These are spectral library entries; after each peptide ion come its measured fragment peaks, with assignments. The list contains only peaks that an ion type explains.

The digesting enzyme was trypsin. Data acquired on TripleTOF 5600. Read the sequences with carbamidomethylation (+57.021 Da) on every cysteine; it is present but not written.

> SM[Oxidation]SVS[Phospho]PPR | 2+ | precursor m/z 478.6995
171.077 13 b2-CH4SO
175.119 11 y1
235.075 27 b2
255.146 9 y2-NH3
258.111 8 b3-CH4SO
272.174 10 y2
304.096 6 b3-H2O
322.105 9 b3
352.197 7 y3-NH3
369.225 62 y3
429.713 8 precursor-H3PO4++
438.245 32 y4-H3PO4
536.221 10 y4
537.315 28 y5-H3PO4
624.346 100 y6-H3PO4
635.298 7 y5
704.305 7 y6-H2O
722.322 43 y6
771.391 2 y7-H3PO4
956.393 22 precursor
Estimated probability: 99%